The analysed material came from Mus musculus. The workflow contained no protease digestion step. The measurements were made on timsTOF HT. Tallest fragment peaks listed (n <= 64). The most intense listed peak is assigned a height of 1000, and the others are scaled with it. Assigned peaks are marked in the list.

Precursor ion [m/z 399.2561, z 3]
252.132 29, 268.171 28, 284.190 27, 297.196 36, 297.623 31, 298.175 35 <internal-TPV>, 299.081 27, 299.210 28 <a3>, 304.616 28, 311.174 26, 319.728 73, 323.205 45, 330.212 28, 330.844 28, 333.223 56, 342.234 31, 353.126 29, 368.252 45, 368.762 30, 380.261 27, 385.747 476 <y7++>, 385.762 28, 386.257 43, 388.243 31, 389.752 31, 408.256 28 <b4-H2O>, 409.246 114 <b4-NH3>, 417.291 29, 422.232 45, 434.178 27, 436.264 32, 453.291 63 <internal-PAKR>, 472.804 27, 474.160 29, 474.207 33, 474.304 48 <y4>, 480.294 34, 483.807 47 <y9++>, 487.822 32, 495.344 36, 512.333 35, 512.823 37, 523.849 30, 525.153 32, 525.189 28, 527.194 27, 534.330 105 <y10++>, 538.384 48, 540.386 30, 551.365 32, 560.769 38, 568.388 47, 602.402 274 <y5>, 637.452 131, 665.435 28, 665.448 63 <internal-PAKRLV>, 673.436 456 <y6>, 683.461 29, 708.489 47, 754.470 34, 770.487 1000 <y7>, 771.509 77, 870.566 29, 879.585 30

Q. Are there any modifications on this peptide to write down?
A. None to report.

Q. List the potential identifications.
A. KTPVPAKRLVS, 99%

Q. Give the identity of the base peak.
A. mz=770.487; ion=y7; description=the last 7 residues (PAKRLVS), charge 1+